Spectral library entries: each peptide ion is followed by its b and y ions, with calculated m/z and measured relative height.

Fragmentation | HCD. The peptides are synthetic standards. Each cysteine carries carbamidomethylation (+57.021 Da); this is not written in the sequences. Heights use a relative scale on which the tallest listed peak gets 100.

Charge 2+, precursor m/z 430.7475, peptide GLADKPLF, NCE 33
166.086 -> I=23 = y1
171.113 -> I=46 = b2
242.150 -> I=4 = b3
279.170 -> I=12 = y2
357.177 -> I=1 = b4
376.223 -> I=100 = y3
485.272 -> I=2 = b5
504.318 -> I=18 = y4
582.325 -> I=3 = b6
619.345 -> I=16 = y5
690.382 -> I=44 = y6
695.409 -> I=3 = b7

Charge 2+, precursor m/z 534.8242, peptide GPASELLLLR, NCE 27
155.081 -> I=56 = b2
175.119 -> I=13 = y1
226.119 -> I=39 = b3
288.203 -> I=17 = y2
313.151 -> I=15 = b4
401.287 -> I=28 = y3
442.193 -> I=9 = b5
506.314 -> I=34 = y9++
514.371 -> I=42 = y4
555.277 -> I=10 = b6
627.455 -> I=53 = y5
668.361 -> I=9 = b7
756.498 -> I=48 = y6
781.445 -> I=6 = b8
843.530 -> I=100 = y7
894.529 -> I=1 = b9
914.567 -> I=78 = y8

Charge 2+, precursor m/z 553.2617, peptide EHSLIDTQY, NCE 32
182.081 -> I=100 = y1
267.109 -> I=47 = b2
310.140 -> I=7 = y2
348.172 -> I=7 = b6++
354.141 -> I=37 = b3
398.695 -> I=12 = b7++
467.225 -> I=54 = b4
580.309 -> I=51 = b5
695.336 -> I=65 = b6
752.383 -> I=3 = y6
796.384 -> I=22 = b7
924.442 -> I=15 = b8

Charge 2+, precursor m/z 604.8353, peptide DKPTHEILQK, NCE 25
147.113 -> I=12 = y1
244.129 -> I=24 = b2
275.171 -> I=8 = y2
388.255 -> I=8 = y3
483.274 -> I=80 = y8++
531.783 -> I=8 = b9++
547.322 -> I=60 = y9++
630.382 -> I=4 = y5
767.441 -> I=8 = y6
821.415 -> I=4 = b7
868.489 -> I=8 = y7
934.499 -> I=8 = b8
965.541 -> I=100 = y8
1062.558 -> I=12 = b9

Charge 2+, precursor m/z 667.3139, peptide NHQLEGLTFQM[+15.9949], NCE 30
166.053 -> I=100 = y1
252.109 -> I=36 = b2
294.112 -> I=76 = y2
380.168 -> I=38 = b3
441.180 -> I=35 = y3
493.252 -> I=22 = b4
542.228 -> I=12 = y4
622.294 -> I=41 = b5
679.316 -> I=25 = b6
792.400 -> I=61 = b7
893.448 -> I=39 = b8
1040.516 -> I=23 = b9
1168.575 -> I=19 = b10

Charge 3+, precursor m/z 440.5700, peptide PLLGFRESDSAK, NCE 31
147.113 -> I=37 = y1
211.144 -> I=28 = b2
218.150 -> I=9 = y2
305.182 -> I=25 = y3
324.228 -> I=3 = b3
420.209 -> I=2 = y4
470.230 -> I=3 = y8++
498.741 -> I=28 = y9++
507.241 -> I=3 = y5
508.264 -> I=4 = b9++
551.780 -> I=2 = b10++
555.283 -> I=100 = y10++
611.825 -> I=69 = y11++
636.284 -> I=3 = y6
792.385 -> I=1 = y7
939.453 -> I=1 = y8
996.474 -> I=10 = y9
1015.521 -> I=2 = b9
1102.553 -> I=2 = b10
1109.559 -> I=2 = y10

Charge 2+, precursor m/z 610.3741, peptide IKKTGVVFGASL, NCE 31
132.102 -> I=24 = y1
219.134 -> I=100 = y2
242.186 -> I=17 = b2
290.171 -> I=7 = y3
347.193 -> I=7 = y4
363.747 -> I=2 = b7++
370.281 -> I=6 = b3
437.281 -> I=3 = b8++
465.792 -> I=7 = b9++
471.329 -> I=6 = b4
494.261 -> I=20 = y5
501.311 -> I=22 = b10++
528.350 -> I=2 = b5
544.827 -> I=33 = b11++
553.832 -> I=27 = y11++
593.329 -> I=9 = y6
627.419 -> I=18 = b6
726.487 -> I=26 = b7
850.467 -> I=3 = y9
873.556 -> I=18 = b8
930.577 -> I=8 = b9
978.562 -> I=24 = y10
1001.614 -> I=36 = b10
1088.646 -> I=7 = b11
1106.657 -> I=6 = y11

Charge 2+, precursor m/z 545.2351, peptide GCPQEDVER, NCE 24
218.059 -> I=21 = b2
436.709 -> I=100 = y7++
516.724 -> I=2 = y8++
518.257 -> I=2 = y4
647.299 -> I=4 = y5
775.358 -> I=1 = y6
872.411 -> I=55 = y7

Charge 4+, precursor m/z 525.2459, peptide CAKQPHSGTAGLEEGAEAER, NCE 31
175.119 -> I=22 = y1
232.075 -> I=14 = b2
288.143 -> I=4 = y5++
304.162 -> I=13 = y2
361.674 -> I=6 = b6++
375.199 -> I=40 = y3
433.701 -> I=4 = b8++
484.224 -> I=11 = b9++
488.229 -> I=11 = b4
502.238 -> I=3 = y9++
504.241 -> I=68 = y4
505.234 -> I=11 = y15+++
519.743 -> I=11 = b10++
548.254 -> I=100 = b11++
575.278 -> I=25 = y5
604.796 -> I=53 = b12++
632.300 -> I=92 = y6
645.302 -> I=4 = y13++
669.317 -> I=45 = b13++
722.340 -> I=13 = b6
733.838 -> I=4 = b14++
761.342 -> I=33 = y7
762.349 -> I=23 = b15++
890.385 -> I=6 = y8

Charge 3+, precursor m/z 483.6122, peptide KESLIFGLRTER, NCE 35
175.119 -> I=14 = y1
258.145 -> I=3 = b2
366.212 -> I=2 = y6++
405.209 -> I=3 = y3
439.746 -> I=7 = y7++
496.288 -> I=11 = y8++
552.830 -> I=10 = y9++
571.345 -> I=1 = b5
596.346 -> I=94 = y10++
660.867 -> I=100 = y11++
731.416 -> I=1 = y6
878.484 -> I=2 = y7

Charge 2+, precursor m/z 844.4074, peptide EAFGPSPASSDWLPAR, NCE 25
175.119 -> I=3 = y1
201.087 -> I=10 = b2
246.156 -> I=2 = y2
343.209 -> I=80 = y3
348.155 -> I=6 = b3
405.177 -> I=11 = b4
456.293 -> I=13 = y4
550.280 -> I=25 = y10++
589.262 -> I=14 = b6
593.796 -> I=2 = y11++
642.323 -> I=51 = y12++
670.833 -> I=83 = y13++
744.367 -> I=100 = y14++
757.352 -> I=10 = b8
779.886 -> I=5 = y15++
931.463 -> I=23 = y8
1002.500 -> I=5 = y9
1046.443 -> I=2 = b11
1099.553 -> I=82 = y10
1186.585 -> I=9 = y11
1232.522 -> I=3 = b12
1283.638 -> I=35 = y12
1340.659 -> I=20 = y13
1345.606 -> I=15 = b13
1487.728 -> I=2 = y14

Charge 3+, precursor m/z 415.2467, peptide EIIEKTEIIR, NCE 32
175.119 -> I=25 = y1
243.134 -> I=13 = b2
288.203 -> I=22 = y2
380.240 -> I=23 = y6++
401.287 -> I=31 = y3
444.761 -> I=11 = y7++
501.303 -> I=11 = y8++
530.330 -> I=33 = y4
631.377 -> I=100 = y5
759.472 -> I=39 = y6
888.515 -> I=20 = y7

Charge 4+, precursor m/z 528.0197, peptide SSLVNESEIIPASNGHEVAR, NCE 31
175.071 -> I=3 = b2
175.119 -> I=6 = y1
246.156 -> I=3 = y2
288.155 -> I=6 = b3
345.224 -> I=6 = y3
346.509 -> I=31 = y10+++
387.224 -> I=5 = b4
435.215 -> I=8 = y8++
470.733 -> I=5 = y9++
474.267 -> I=9 = y4
519.260 -> I=100 = y10++
575.802 -> I=3 = y11++
611.326 -> I=6 = y5
630.309 -> I=6 = b6
668.347 -> I=11 = y6
717.341 -> I=2 = b7
782.390 -> I=2 = y7
846.384 -> I=17 = b8
869.422 -> I=6 = y8
940.460 -> I=6 = y9
959.468 -> I=11 = b9
1037.512 -> I=5 = y10

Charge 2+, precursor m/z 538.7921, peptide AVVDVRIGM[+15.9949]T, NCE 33
171.113 -> I=94 = b2
270.181 -> I=13 = b3
346.692 -> I=3 = y6++
385.208 -> I=47 = b4
484.277 -> I=8 = b5
593.308 -> I=100 = y5
692.376 -> I=49 = y6
807.403 -> I=94 = y7
906.471 -> I=56 = y8